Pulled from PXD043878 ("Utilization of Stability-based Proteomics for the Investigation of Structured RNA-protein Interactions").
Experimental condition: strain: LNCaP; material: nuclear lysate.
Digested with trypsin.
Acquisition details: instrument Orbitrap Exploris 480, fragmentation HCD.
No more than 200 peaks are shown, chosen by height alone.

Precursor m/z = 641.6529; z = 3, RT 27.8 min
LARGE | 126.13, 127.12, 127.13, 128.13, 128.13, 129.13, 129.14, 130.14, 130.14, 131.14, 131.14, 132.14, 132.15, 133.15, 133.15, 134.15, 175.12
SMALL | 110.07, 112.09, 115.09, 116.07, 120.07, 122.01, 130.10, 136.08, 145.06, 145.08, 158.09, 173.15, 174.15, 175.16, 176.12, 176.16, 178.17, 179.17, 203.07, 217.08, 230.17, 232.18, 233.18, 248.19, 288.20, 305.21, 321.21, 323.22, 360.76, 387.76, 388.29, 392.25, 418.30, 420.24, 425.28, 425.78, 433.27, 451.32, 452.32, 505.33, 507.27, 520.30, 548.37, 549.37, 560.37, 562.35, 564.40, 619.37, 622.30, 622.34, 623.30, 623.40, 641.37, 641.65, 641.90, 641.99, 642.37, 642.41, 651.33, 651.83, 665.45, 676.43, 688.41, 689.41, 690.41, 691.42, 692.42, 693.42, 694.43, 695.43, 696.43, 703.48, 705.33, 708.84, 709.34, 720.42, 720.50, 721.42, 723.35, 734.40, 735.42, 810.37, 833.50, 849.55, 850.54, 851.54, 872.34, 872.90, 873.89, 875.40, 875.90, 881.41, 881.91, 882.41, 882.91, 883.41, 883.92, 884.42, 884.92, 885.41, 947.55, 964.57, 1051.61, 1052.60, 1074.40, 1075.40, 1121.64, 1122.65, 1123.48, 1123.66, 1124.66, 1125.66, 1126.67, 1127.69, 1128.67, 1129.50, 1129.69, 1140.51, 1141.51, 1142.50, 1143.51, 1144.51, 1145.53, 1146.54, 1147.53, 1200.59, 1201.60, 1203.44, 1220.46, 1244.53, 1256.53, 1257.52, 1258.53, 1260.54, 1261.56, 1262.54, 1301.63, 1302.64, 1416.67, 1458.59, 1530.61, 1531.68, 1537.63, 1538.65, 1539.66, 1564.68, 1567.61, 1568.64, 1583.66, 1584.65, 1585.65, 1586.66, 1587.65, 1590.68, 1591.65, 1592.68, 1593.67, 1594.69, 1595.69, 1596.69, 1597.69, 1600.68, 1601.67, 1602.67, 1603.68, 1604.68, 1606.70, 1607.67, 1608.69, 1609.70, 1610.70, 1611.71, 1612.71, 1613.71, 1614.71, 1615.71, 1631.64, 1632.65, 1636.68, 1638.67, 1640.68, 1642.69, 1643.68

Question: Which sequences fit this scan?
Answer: [+304.2071]-SDDTC[+45.9877]SDEK[+304.2071]IR, probability 99%

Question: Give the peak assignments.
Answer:
- tag reporter, 128.13
- tag reporter, 129.13
- tag reporter, 132.14
- tag reporter, 132.15
- tag reporter, 131.14
- tag reporter, 134.15
- tag reporter, 129.14
- tag reporter, 133.15
- tag reporter, 133.15
- tag reporter, 131.14
- tag reporter, 127.13
- tag reporter, 130.14
- tag reporter, 130.14
- tag reporter, 127.12
- tag reporter, 126.13
- tag reporter, 128.13
- y1, 175.12
- tag ion, 305.21
- b3, 622.30
- y4²⁺, 425.28
- b4, 723.35
- b2, 507.27
- b7, 1074.40
- y8²⁺, 651.33
- b1, 392.25
- y1-NH3, 158.09
- y4, 849.55
- precursor³⁺ iso1, 641.99
- y9²⁺, 708.84
- y6, 1051.61
- y2, 288.20
- imm. R-NH3, 112.09
- precursor³⁺, 641.65
- y4²⁺ iso1, 425.78
- y8²⁺ iso1, 651.83
- y3²⁺, 360.76
- b3 iso1, 623.30
- y7 iso1, 1201.60
- y7, 1200.59
- y3, 720.50
- b4-H2O, 705.33
- y4 iso1, 850.54
- y1 iso1, 176.12
- b8, 1203.44
- b5, 872.34
- y9²⁺ iso1, 709.34
- y3-NH3, 703.48
- y9, 1416.67
- y5-NH3, 947.55
- y6 iso1, 1052.60
- b7 iso1, 1075.40
- y5, 964.57

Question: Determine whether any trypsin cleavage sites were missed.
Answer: 1 missed: after K9.

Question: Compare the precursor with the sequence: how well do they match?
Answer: Computed m/z 641.6530, giving -0.1 ppm error.